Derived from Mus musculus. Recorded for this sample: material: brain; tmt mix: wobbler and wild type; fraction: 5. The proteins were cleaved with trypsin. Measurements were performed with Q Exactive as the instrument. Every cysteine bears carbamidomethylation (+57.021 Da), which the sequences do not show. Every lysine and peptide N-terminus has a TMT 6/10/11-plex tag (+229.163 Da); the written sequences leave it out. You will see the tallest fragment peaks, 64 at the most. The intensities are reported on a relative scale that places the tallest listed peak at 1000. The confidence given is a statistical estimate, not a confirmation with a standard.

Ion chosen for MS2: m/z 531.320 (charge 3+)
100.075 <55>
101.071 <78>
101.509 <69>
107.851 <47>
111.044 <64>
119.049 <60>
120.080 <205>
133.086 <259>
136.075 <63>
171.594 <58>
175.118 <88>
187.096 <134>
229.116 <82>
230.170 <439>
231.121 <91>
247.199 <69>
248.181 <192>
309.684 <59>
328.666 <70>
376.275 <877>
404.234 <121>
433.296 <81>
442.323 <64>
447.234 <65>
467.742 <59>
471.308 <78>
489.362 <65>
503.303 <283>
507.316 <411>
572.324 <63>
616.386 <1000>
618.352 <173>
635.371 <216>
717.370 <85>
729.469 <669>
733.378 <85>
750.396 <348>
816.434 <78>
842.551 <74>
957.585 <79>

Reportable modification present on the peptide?
No modifications to list.

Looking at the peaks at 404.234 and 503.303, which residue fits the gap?
Gap: 99.069 | Match: valine (V) | Residue mass: 99.068

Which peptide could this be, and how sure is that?
SSVLLLDQMK (confident, 99%)

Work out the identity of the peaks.
mz,ion
616.386,b4
376.275,y1
729.469,b5
230.170,tag ion
507.316,y2
750.396,y4
503.303,b3
635.371,y3
618.352,y3-NH3
404.234,b2
733.378,y4-NH3
229.116,internal LD
957.585,b7
101.071,immonium Q
842.551,b6

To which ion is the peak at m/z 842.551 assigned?
Peak m/z 842.551 -> b6: the first 6 residues (SSVLLL), charge 1+.

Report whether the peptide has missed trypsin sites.
No site was missed.

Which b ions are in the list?
b2, b3, b4, b5, b6 and b7.